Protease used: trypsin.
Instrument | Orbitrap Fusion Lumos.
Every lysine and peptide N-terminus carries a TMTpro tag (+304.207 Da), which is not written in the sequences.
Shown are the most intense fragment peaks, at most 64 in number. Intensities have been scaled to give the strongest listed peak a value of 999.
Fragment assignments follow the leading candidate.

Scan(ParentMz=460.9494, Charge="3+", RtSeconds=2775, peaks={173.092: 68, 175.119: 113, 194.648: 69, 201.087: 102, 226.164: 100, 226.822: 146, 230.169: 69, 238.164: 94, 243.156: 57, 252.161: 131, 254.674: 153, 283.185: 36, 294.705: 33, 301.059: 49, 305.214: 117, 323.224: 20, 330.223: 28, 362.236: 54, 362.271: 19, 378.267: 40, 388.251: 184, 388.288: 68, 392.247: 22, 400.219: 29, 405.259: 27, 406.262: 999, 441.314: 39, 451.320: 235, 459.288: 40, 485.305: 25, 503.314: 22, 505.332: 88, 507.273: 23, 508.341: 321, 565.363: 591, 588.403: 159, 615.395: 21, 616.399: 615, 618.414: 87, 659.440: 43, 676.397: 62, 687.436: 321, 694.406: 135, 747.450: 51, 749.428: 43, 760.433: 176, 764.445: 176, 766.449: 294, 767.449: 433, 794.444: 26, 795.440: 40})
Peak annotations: [(451.32, "y1 +K"), (226.16, "y1++"), (508.34, "y2 +G"), (254.67, "y2++"), (565.36, "y3 +G"), (283.19, "y3++"), (694.41, "y4 +E"), (406.26, "b1 +T"), (503.31, "b2 +P"), (616.40, "b3 +I"), (687.44, "b4 +A"), (676.40, "y4-H2O"), (485.31, "b2-H2O"), (378.27, "a1"), (588.40, "a3"), (659.44, "a4"), (173.09, "int AE-CO"), (201.09, "int AE"), (305.21, "intact tag")]
Putative IDs:
1. TPIAEGGK (99%)
Mods: only the fixed ones; Formula: C49[13C]14H107N11[15N]4O18; Calculated monoisotopic mass: 1379.8270 Da; Mass error: -0.4 ppm; Explained intensity: 60%; Neutral mass: 1379.826 Da